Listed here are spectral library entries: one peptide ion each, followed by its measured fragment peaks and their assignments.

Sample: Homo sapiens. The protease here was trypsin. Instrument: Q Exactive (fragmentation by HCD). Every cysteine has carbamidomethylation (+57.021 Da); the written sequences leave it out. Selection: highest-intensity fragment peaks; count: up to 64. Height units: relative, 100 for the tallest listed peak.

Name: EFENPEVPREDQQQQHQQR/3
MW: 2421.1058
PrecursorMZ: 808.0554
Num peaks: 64
175.12 4 y1
185.13 4
212.34 3
226.09 6 int. EN-18
227.11 3
231.12 15
244.10 6 int. EN
249.13 26 a2
259.11 15 b2-18
277.12 11 b2
388.16 6 b3-18
406.17 5 b3
431.24 3 y3
456.19 4
568.30 4 y4
629.31 4
634.98 15
652.30 20
658.35 4
673.33 6
693.32 3
695.85 5
696.36 10 y5
710.33 4
745.36 3
755.35 4
759.37 4
761.39 4
780.89 3 y12-17(2+)
781.37 6
786.36 3
786.85 3
787.38 5
789.39 29 y12(2+)
791.36 3 b13-17(2+)
796.37 6
798.88 6
799.38 6
799.88 11 b13(2+)
802.04 7 parent-18(3+)
823.40 3
824.41 4 y6
838.92 15 y13(2+)
839.91 3
848.42 5
872.39 3
903.47 9
903.94 8
943.45 9 y15-17(2+)
951.97 100 y15(2+)
959.43 4
1000.48 6 y16-17(2+)
1008.98 28 y16(2+)
1014.49 3
1064.50 5 y17-18(2+)
1073.50 22 y17(2+)
1078.99 4
1080.51 7 y8
1161.54 3
1176.59 3
1206.53 3
1248.59 5
1303.60 10
2259.38 4
ID confidence: 99%

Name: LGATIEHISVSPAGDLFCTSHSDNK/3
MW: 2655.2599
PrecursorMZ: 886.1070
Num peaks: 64
199.18 33
242.15 44 b3
261.16 53 y2
341.15 59 int. PAGD
357.17 28
376.19 31 y3
428.18 29
463.22 35 y4
477.24 37
687.31 29 y6
722.40 39 b7
724.87 25 b15(2+)
774.85 37 y14(2+)
779.75 31
788.37 43 y7
818.37 31 y15(2+)
833.42 36
834.41 26
835.48 61 b8
838.39 49
850.45 50
868.44 24
909.44 25
910.46 36
911.43 51 y17(2+)
922.49 25 b9
930.42 25
948.40 100 y8
949.39 36
1003.54 63 b10-18
1009.52 28
1010.50 33
1021.59 36 b10
1022.55 32
1073.52 37
1090.59 46 b11-18
1091.57 29
1095.47 91 y9
1101.51 24
1108.61 69 b11
1109.60 39
1118.56 29
1119.56 52
1186.65 29
1187.67 39 b12-18
1198.55 24 b23(2+)
1207.59 29
1208.59 36
1237.62 24
1247.58 26
1248.61 52
1249.57 41
1253.60 24
1370.66 34
1371.60 25
1373.70 27
1380.61 36 y12
1394.68 24
1395.66 61
1396.70 30
1448.74 45 b15
1449.72 30
1482.75 32
1548.80 31
ID confidence: 99%

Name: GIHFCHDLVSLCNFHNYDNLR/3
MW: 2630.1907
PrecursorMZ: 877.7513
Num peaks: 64
257.14 12 int. HF-28
285.14 16 int. HF
290.16 44 b3-18
308.17 96 b3
402.25 49 y3
427.25 11 a4
434.19 29 b7(2+)
455.24 22 b4
466.23 38 y7(2+)
490.73 27 b8(2+)
517.27 17 y4
526.23 11
539.76 13 y8(2+)
540.27 19 b9(2+)
574.78 36 b10-18(2+)
583.78 27 b10(2+)
596.78 11 y9(2+)
615.28 17 b5
625.28 11
673.29 11
676.80 22 y10(2+)
680.34 37 y5
720.34 10 b12(2+)
733.34 11 y11(2+)
733.84 12 y11(2+) iso1
752.34 10 b6
772.35 10
775.69 12
776.87 24 y12(2+)
777.36 35 b13(2+)
794.39 100 y6
815.37 15
821.03 59
860.40 10
866.05 13
866.40 23
867.39 26
868.38 14
872.07 35 parent-17(3+)
883.43 12
916.48 10
931.46 93 y7
932.44 45
940.45 16 y15(2+)
941.37 16
980.45 22 b8
1008.97 38 y16(2+)
1078.52 30 y8
1079.52 55 b9
1080.99 10
1088.98 35 y17(2+)
1148.52 14 b10-18
1162.60 37
1163.02 43
1166.55 11 b10
1192.57 35 y9
1261.59 13
1279.60 14 b11
1352.60 50 y10
1465.66 16 y11
1552.68 45 y12
1553.69 49 b13
1651.74 13 y13
1700.75 11 b14
ID confidence: 99%